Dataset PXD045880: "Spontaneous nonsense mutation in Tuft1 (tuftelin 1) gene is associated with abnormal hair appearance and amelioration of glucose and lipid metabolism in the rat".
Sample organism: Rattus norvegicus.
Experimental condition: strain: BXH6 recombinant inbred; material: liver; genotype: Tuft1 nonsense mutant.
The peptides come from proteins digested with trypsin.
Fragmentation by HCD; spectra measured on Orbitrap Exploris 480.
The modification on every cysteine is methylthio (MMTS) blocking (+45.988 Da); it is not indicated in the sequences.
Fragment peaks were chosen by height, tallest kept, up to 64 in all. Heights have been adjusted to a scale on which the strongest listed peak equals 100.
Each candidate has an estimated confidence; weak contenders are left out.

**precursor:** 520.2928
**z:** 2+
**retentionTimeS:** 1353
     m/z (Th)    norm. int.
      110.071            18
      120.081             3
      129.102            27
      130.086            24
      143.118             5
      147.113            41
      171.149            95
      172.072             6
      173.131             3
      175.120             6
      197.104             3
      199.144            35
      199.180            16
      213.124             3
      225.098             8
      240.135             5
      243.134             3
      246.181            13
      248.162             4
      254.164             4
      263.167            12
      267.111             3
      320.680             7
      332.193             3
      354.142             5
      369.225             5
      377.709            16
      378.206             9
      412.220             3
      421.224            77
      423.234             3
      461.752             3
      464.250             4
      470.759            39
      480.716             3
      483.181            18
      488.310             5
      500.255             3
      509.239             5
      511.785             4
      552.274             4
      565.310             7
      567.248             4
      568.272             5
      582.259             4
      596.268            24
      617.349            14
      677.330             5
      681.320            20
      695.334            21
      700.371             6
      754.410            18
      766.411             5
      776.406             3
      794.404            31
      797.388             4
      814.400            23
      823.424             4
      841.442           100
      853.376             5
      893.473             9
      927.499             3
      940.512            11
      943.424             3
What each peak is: 147.11 y1; 246.18 y2; 488.31 y4; 617.35 y5; 754.41 y6; 377.71 y6²⁺; 841.44 y7; 421.22 y7²⁺; 940.51 y8; 470.76 y8²⁺; 199.14 b2; 423.23 b4; 552.27 b5; 681.32 b6; 794.40 b7; 893.47 b8; 129.10 y1-H2O; 130.09 y1-NH3; 823.42 y7-H2O; 412.22 y7-H2O²⁺; 461.75 y8-H2O²⁺; 171.15 a2; 766.41 a7; 511.79 precursor-NH3²⁺; 197.10 int(SH-CO); 225.10 int(SH); 243.13 int(EI); 267.11 int(HE); 354.14 int(SHE); 483.18 int(SHEE); 509.24 int(HEEI); 110.07 Imm-H
Peptide candidates: {"VVSHEEIVK": 0.99}
PTMs: none | Mass error: +0.1 ppm | Intensity explained: 75% | Cleavages seen: 8 of 8 | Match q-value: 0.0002 | Measured neutral mass: 1038.571 Da